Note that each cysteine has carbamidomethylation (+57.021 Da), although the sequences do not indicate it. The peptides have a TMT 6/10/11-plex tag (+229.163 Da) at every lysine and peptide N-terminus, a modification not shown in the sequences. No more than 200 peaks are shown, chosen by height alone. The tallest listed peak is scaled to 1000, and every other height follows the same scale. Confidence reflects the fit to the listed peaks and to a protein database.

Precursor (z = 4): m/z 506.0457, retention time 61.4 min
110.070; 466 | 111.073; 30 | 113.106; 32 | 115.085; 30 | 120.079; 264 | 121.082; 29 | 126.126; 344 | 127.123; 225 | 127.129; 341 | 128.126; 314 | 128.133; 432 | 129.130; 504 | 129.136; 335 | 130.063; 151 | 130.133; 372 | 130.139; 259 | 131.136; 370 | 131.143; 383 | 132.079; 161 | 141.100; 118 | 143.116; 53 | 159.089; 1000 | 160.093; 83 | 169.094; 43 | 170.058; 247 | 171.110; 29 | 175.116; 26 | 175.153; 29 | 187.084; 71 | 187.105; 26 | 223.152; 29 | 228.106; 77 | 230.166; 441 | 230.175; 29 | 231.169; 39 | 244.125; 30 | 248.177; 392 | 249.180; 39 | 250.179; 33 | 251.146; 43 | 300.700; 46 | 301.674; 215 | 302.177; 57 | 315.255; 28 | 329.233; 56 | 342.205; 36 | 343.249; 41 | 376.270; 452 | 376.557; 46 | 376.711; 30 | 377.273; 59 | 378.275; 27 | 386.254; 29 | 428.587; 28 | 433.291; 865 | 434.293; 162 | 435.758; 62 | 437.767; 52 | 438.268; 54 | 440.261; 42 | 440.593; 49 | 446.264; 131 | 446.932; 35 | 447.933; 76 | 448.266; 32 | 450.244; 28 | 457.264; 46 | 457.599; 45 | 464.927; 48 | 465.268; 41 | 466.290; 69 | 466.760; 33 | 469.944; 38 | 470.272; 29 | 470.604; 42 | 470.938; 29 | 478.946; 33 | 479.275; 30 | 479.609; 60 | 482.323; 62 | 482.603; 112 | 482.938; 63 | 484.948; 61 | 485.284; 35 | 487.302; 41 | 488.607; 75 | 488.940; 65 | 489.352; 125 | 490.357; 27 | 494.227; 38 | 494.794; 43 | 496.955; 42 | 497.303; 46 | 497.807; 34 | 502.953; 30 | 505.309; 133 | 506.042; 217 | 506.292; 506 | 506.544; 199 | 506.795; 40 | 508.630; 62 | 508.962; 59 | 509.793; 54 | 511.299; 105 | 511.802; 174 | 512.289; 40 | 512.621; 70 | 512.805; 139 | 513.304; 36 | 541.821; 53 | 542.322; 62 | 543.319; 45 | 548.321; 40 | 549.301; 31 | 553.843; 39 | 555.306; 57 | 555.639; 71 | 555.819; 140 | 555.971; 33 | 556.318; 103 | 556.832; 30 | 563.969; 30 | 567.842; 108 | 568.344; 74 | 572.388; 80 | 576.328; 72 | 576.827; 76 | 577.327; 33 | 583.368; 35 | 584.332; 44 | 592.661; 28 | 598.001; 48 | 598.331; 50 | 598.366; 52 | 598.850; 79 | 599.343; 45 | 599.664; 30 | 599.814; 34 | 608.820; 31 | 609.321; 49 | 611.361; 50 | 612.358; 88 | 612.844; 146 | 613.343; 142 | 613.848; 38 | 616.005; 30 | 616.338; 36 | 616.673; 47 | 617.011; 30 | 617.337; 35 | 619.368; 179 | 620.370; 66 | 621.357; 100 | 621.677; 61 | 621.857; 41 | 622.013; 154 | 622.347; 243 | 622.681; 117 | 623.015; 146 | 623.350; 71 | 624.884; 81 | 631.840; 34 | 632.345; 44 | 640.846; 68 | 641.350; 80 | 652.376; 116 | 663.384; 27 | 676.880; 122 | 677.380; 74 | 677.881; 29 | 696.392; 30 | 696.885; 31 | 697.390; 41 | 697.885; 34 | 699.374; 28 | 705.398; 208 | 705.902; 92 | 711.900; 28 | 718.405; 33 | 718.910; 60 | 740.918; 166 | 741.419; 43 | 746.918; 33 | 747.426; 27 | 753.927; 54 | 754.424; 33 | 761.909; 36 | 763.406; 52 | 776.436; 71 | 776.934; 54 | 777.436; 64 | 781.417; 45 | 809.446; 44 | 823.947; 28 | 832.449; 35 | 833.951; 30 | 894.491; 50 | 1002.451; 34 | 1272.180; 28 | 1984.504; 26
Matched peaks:
- y1 +K, 376.270
- y3 +FE, 652.376
- y4 +E, 781.417
- y5 +L, 894.491
- y7^2 +TR, 576.328
- y8^2 +E, 640.846
- y9^2 +L, 697.390
- y10^2 +E, 761.909
- b1 +I, 343.249
- b2^2 +R, 250.179
- b5^2 +ELE, 435.758
- b7^3 +TR, 376.557
- b9^3 +LE, 457.264
- b11^3 +FE, 549.301
- y2-H2O, 487.302
- y4-H2O, 763.406
- y8-H2O^2, 631.840
- b2-NH3, 482.323
- b3-NH3, 611.361
- b7-NH3^2, 555.819
- b8-NH3^2, 612.358
- b9-NH3^2, 676.880
- a1, 315.255
- parent^4, 506.042
- imm. F, 120.079
- whole tag, 230.166
- reporter, 126.126
- reporter, 127.123
- reporter, 127.129
- reporter, 128.126
- reporter, 128.133
- reporter, 129.130
- reporter, 129.136
- reporter, 130.133
- reporter, 130.139
- reporter, 131.136
- reporter, 131.143
- imm. F+i, 121.082
- whole tag+i, 231.169
- y1+i, 377.273
- y1+2i, 378.275
- b9^3+i, 457.599
- parent^4+i, 506.292
- parent^4+2i, 506.544
- parent^4+3i, 506.795
- b7-NH3^2+i, 556.318
- y7^2+i, 576.827
- y7^2+2i, 577.327
- y8-H2O^2+i, 632.345
- y8^2+i, 641.350
- b9-NH3^2+i, 677.380
- b9-NH3^2+2i, 677.881
Match: IRELETRLEFEK
Assignment confidence: 0.99
PTMs: only the fixed ones
Chemical formula: C85[13C]8H155N21[15N]2O26
Calculated monoisotopic mass: 2020.1723 Da
Cleavages seen: 9 of 11
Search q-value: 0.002
Protein: Unconventional myosin-XVIIIa (Myo18a, Q9JMH9)
Protein positions: 1820-1831
Organism: Mus musculus
Order not shown by the fragments: T6-R7, F10-E11

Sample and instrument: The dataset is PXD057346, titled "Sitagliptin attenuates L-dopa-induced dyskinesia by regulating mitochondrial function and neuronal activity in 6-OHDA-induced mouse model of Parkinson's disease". Taxonomy: Mus musculus. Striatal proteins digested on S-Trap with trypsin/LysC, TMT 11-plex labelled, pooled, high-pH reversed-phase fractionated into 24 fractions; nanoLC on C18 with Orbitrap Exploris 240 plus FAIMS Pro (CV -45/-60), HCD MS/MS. Conditions of this sample: run type: fraction series; material: striatum; mixed conditions: vehicle + L-dopa and sitagliptin + L-dopa; fraction: fraction 03. Digestion was done with trypsin. Note that the data were acquired on Orbitrap Exploris 240 with HCD fragmentation.